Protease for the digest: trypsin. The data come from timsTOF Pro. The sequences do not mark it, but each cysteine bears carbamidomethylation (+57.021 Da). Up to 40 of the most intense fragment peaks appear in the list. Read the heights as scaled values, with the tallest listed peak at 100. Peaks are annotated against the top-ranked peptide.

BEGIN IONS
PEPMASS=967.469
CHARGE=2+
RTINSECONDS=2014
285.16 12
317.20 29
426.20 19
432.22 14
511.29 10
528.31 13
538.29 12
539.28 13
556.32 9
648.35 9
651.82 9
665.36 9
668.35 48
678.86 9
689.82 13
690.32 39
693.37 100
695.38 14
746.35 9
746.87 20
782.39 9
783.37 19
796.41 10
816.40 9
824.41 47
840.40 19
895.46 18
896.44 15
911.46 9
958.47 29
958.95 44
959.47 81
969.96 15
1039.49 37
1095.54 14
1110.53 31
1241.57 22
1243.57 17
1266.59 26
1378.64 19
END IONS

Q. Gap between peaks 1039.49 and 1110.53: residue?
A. Subtraction gives 71.04, which matches the residue mass of alanine (A) (71.04).

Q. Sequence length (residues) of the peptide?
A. It has 19 residues.

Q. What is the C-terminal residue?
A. Arginine, i.e. R.

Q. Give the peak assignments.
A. y3 +AAR = 317.20, y4 +D = 432.22, y6 +HV = 668.35, y7 +D = 783.37, y8 +G = 840.40, y10 +AQ = 1039.49, y11 +A = 1110.53, y12 +M = 1241.57, y13 +H = 1378.64, y13(2+) = 689.82, y14(2+) +L = 746.35, b3 +NGL = 285.16, b6 +SAL = 556.32, b7 +H = 693.37, b8 +M = 824.41, b9 +A = 895.46, b13 = 1266.59, y16-H2O(2+) = 816.40, b5-NH3 = 426.20, b6-H2O = 538.29, b6-NH3 = 539.28, a6 = 528.31, parent-H2O(2+) = 958.47, parent-NH3(2+) = 958.95

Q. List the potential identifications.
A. NGLSALHMAAQGDHVDAAR
Match probability: 99%
Also possible: none found

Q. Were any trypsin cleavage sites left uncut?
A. It has none.

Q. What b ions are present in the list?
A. b3, b6, b7, b8, b9 and b13.

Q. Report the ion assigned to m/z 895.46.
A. For m/z 895.46, the assignment is b9: the first 9 residues (NGLSALHMA), charge 1+.

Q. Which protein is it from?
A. Ankyrin (EDS130_LOCUS17704, A0A814KWN2, Adineta ricciae), residues 316 to 334; number of other genes with the same peptide: 23.